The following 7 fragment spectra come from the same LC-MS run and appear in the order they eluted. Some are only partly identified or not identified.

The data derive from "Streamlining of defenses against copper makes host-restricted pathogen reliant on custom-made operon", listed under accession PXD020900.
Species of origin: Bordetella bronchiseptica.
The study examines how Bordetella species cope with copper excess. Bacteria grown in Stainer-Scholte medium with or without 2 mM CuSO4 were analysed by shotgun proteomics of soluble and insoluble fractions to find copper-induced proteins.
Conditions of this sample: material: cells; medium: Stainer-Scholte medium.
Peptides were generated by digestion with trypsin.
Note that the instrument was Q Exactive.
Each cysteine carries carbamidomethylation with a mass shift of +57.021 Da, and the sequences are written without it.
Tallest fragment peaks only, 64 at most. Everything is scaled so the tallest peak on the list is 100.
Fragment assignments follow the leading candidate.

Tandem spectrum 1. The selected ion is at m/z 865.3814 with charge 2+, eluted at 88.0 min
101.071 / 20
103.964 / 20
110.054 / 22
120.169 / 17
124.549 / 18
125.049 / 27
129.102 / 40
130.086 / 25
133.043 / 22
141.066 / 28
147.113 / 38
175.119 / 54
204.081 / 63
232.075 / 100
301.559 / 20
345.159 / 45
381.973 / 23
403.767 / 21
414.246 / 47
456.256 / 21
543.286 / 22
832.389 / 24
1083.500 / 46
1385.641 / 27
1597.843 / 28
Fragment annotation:
- y(1) +R, 175.119
- y(4) +PAA, 414.246
- y(5) +E, 543.286
- y(10), 1083.500
- b(2) +CA, 232.075
- b(3) +L, 345.159
- a(1), 133.043
- a(2), 204.081
- Imm-Q, 101.071
First choice: CALGDEPQAEDEPAAR picked at isotope +1
Match confidence: 90%
Runners-up: none found

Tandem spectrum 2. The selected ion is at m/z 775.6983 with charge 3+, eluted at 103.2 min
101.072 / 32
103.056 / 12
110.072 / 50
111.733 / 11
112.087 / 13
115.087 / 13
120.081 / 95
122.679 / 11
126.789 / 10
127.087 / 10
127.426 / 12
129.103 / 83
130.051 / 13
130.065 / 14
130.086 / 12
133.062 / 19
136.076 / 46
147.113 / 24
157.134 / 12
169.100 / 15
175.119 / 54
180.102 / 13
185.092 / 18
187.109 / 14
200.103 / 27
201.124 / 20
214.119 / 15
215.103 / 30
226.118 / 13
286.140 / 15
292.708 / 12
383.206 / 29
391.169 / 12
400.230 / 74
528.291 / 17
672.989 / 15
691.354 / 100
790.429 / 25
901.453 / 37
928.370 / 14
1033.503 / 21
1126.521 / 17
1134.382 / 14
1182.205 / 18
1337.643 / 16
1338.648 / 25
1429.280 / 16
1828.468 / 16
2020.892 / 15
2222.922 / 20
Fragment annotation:
- y(1) +R, 175.119
- y(3) +PQ, 400.230
- y(4) +Q, 528.291
- y(5) +Y, 691.354
- y(6) +V, 790.429
- y(8) +DQ, 1033.503
- y(11) +GTF, 1338.648
- b(2) +AQ, 200.103
- y(3)-17, 383.206
- y(7)-17, 901.453
- internal-QP, 226.118
- Imm-Q, 101.072
- Imm-H, 110.072
- Imm-R-17, 112.087
- Imm-F, 120.081
- Imm-Y, 136.076
First choice: AQKDHFSDGGTFDQVYQPQR picked at isotope +1
Match confidence: 90%
Runners-up: none found

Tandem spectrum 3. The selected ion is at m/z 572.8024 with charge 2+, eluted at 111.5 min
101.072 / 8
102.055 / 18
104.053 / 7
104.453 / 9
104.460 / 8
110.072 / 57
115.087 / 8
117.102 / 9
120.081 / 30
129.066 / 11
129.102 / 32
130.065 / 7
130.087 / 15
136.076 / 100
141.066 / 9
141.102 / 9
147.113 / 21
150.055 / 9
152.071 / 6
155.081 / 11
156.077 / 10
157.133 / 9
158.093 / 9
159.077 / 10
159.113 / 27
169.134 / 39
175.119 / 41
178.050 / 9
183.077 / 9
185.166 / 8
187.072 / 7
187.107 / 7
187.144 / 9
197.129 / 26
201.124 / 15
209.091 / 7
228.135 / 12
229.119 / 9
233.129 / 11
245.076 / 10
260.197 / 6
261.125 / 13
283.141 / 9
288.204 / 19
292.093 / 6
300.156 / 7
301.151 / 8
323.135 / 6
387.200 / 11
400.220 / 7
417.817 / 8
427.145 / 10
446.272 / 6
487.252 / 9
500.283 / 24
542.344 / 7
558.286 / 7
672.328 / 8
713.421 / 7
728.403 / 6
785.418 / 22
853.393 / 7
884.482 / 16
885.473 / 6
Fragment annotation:
- y(1) +K, 147.113
- y(3) +D[-18.0106]G, 301.151
- y(4) +V, 400.220
- y(5) +S, 487.252
- y(6) +A, 558.286
- y(7) +N, 672.328
- y(8) +L, 785.418
- y(9) +V, 884.482
- b(2) +YP, 261.125
- y(1)-18, 129.102
- y(1)-17, 130.087
- y(2)-17, 187.107
- y(3)-18, 283.141
- a(2), 233.129
- Imm-Y, 136.076
First choice: YPVLNASVD[-18.0106]GK
Match confidence: 90%
Runners-up: none found

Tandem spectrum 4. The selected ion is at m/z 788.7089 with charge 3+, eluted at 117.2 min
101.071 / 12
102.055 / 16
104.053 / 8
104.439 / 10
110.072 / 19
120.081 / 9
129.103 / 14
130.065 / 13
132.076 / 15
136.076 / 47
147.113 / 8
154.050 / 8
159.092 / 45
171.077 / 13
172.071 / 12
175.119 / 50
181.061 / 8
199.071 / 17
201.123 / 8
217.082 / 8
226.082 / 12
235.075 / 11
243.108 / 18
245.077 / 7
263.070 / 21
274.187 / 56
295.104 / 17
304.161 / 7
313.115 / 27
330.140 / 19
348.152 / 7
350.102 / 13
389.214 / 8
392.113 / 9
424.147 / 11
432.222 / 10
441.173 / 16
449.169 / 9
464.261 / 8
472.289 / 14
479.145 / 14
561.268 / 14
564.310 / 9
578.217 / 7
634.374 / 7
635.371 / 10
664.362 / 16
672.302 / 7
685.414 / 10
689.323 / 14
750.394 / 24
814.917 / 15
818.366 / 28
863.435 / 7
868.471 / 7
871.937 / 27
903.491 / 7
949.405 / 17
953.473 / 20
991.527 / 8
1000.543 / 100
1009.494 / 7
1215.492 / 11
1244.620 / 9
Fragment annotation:
- y(1) +R, 175.119
- y(4) +PIS, 472.289
- y(6) +GR, 685.414
- y(10)(2+), 564.310
- y(14)(2+), 750.394
- y(15)(2+) +E, 814.917
- y(16)(2+) +N, 871.937
- y(17)(2+) +Y, 953.473
- b(2) +ES, 217.082
- y(8)-17, 868.471
- b(2)-18, 199.071
- b(3)-18, 313.115
- b(4)-18, 441.173
- a(1), 102.055
- internal-SNQ, 330.140
- Imm-Q, 101.071
- Imm-Y, 136.076
First choice: ESNQYNEGDTVEIAEGRPISR
Match confidence: 99%
Runners-up: none found

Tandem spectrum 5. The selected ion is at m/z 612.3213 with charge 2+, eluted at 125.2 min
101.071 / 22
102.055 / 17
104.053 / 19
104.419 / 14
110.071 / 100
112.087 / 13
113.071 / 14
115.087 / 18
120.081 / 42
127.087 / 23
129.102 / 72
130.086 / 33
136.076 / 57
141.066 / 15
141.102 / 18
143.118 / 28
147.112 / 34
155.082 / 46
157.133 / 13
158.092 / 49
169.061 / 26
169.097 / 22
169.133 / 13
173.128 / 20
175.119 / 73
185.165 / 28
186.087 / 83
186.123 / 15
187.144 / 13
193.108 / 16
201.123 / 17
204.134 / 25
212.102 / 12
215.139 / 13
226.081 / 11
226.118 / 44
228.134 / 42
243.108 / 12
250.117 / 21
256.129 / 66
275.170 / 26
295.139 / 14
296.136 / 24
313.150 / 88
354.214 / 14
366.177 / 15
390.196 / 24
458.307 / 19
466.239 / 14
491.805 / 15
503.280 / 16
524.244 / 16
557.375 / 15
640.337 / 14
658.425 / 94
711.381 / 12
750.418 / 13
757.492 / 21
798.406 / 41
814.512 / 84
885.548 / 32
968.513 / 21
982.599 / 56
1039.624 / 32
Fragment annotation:
- y(1) +K, 147.112
- y(2) +G, 204.134
- y(3) +A, 275.170
- y(4) +D, 390.196
- y(5) +I, 503.280
- y(6) +H, 640.337
- y(7) +A, 711.381
- y(8) +S, 798.406
- y(10) +GI, 968.513
- b(2) +[+27.9949]-NI, 256.129
- b(3) +G, 313.150
- y(1)-18, 129.102
- y(1)-17, 130.086
- y(2)-18, 186.123
- b(3)-18, 295.139
- b(9)-18(2+), 466.239
- a(2), 228.134
- internal-SAH, 296.136
- internal-HID, 366.177
- Imm-H, 110.071
First choice: [+27.9949]-NIGISAHIDAGK
Match confidence: 85%
Runners-up: none found

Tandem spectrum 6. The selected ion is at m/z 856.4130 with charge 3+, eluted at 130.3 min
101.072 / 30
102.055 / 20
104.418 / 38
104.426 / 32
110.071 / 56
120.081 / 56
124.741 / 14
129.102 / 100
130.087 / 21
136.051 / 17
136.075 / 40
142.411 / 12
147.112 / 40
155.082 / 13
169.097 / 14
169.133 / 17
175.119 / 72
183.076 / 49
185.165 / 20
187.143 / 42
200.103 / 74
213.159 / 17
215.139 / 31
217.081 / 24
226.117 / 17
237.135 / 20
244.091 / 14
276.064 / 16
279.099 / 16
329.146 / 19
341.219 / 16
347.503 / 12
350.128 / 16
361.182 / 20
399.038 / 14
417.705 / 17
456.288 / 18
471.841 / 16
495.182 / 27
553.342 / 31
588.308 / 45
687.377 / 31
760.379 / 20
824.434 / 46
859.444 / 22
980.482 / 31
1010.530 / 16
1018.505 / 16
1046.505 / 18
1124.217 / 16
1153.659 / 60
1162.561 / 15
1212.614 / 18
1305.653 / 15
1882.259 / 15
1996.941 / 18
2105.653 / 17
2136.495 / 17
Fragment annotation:
- y(1) +R, 175.119
- y(3) +GE, 361.182
- y(5) +VQ, 588.308
- y(6) +V, 687.377
- y(7) +H, 824.434
- y(9) +SV, 1010.530
- y(11) +AM, 1212.614
- y(19)(2+), 1046.505
- b(2) +AQ, 200.103
- b(3) +E, 329.146
- b(2)-17, 183.076
- Imm-Q, 101.072
- Imm-E, 102.055
- Imm-H, 110.071
- Imm-F, 120.081
First choice: AQEFTTFKDGQ[+0.9840]TAMSVHVVQGER
Match confidence: 80%
Runners-up: AQEFTTFKDGQTAMSVHVVQGER picked at isotope +1 (confidence 10%)

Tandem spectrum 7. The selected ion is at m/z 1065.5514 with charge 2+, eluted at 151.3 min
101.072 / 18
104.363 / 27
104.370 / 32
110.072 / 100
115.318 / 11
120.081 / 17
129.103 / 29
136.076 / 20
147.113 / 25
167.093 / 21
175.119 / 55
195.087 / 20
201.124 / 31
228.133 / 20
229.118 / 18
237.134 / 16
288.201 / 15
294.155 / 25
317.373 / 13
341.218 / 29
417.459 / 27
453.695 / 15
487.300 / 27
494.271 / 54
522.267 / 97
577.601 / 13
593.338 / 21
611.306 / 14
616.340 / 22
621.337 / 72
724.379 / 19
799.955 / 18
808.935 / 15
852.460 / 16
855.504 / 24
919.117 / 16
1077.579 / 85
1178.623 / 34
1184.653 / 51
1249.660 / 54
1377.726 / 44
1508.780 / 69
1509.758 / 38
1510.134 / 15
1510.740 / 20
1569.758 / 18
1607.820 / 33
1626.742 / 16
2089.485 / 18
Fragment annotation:
- y(1) +R, 175.119
- y(2) +L, 288.201
- y(4) +QA, 487.300
- y(5) +E, 616.340
- y(7) +HV, 852.460
- y(9) +PQ, 1077.579
- y(10) +T, 1178.623
- y(11) +A, 1249.660
- y(12) +Q, 1377.726
- y(13) +M, 1508.780
- y(14) +V, 1607.820
- b(2) +DI, 229.118
- b(5) +VGH, 522.267
- b(6) +V, 621.337
- a(2), 201.124
- a(5), 494.271
- a(6), 593.338
- internal-GH-28, 167.093
- internal-GH, 195.087
- internal-HV, 237.134
- internal-VGH, 294.155
- Imm-Q, 101.072
- Imm-H, 110.072
First choice: DIVGHVMQATPQHVEQALR picked at isotope +1
Match confidence: 99%
Runners-up: none found